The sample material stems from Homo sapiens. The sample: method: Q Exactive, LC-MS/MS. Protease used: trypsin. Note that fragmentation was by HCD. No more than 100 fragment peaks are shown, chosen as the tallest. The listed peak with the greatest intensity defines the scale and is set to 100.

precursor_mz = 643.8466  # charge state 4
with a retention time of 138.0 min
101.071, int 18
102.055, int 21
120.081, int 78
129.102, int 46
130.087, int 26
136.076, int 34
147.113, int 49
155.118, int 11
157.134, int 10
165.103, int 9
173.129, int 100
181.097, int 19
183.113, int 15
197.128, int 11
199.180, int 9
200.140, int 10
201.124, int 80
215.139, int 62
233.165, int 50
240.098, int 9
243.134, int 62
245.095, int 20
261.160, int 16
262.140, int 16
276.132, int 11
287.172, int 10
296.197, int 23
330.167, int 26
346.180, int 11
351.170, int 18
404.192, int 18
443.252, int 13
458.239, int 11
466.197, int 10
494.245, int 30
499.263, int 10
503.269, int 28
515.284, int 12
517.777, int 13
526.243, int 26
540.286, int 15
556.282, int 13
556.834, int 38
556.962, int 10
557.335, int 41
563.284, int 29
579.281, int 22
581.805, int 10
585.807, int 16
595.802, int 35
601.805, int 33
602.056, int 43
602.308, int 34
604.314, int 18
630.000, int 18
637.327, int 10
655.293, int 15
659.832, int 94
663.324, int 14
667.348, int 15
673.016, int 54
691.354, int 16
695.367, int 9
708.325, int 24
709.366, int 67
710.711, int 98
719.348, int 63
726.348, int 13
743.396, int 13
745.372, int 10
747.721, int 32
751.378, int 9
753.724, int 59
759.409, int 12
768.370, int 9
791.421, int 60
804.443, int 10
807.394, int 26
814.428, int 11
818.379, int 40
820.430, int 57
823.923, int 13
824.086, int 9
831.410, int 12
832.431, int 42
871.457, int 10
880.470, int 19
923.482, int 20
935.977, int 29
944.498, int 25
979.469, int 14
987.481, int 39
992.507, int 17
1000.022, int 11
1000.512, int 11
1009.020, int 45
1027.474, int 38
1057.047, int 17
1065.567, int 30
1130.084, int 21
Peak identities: 173.13 a2; 710.71 y18^3+; 201.12 b2; 791.42 y20^3+; 753.72 y19^3+; 820.43 y21^3+; 673.02 y17^3+; 147.11 y1; 129.10 y1-18; 1009.02 y17^2+; 1065.57 y18^2+; 935.98 y16-17^2+; 503.27 y9^2+; 130.09 y1-17; 330.17 internal SLE; 944.50 y16^2+; 296.20 b3-18; 102.06 imm. E; 1130.08 y19^2+; 880.47 y15^2+; 630.00 y16^3+; 101.07 imm. Q; 1057.05 y18-17^2+; 262.14 y2; 183.11 b2-18; 443.25 b4; 823.92 y14^2+; 759.41 y13^2+; 1000.02 y17-18^2+; 1000.51 y17-17^2+; 871.46 y15-18^2+
Ranked matches:
* LSLEIEQLELQRDSARQSTLDK: high
PTMs: none
Monoisotopic mass: 2571.3504 Da
Matched intensity: 39%
Backbone bonds with an ion: 12 of 21
From protein: C4b-binding protein alpha chain (C4BPA, P04003)
Neutral mass: 2571.357 Da